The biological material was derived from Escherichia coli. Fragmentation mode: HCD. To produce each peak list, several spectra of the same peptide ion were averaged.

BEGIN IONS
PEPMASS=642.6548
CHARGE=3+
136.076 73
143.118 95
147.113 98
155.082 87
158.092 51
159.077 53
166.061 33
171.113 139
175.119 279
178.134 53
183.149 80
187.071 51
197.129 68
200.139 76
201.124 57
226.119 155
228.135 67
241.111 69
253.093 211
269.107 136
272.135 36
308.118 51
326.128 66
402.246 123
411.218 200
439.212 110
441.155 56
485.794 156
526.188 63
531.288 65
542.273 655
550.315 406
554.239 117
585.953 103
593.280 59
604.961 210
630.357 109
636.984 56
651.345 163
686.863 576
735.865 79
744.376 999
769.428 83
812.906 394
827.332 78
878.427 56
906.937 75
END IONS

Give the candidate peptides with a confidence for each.
  LGMHDASDEALRVELNR (confidence 99%)

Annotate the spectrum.
a2 = 143.12; y1-NH3 = 158.09; internal AS = 159.08; b2 = 171.11; y1 = 175.12; internal DA = 187.07; internal LN-CO = 200.14; internal LN = 228.14; internal MH-CO = 241.11; internal HD = 253.09; internal MH = 269.11; y2-NH3 = 272.14; internal GMH = 326.13; y3 = 402.25; a4 = 411.22; b4 = 439.21; internal GMHD = 441.16; y8^2 = 485.79; y4 = 531.29; y14^3 = 542.27; y9^2 = 550.32; b5 = 554.24; y15^3 = 585.95; y16^3 = 604.96; y5 = 630.36; parent-NH3^3 = 636.98; y11^2 = 651.35; y12^2 = 686.86; y13-NH3^2 = 735.87; y13^2 = 744.38; y6-NH3 = 769.43; y14^2 = 812.91; b8 = 827.33; y15^2 = 878.43; y16^2 = 906.94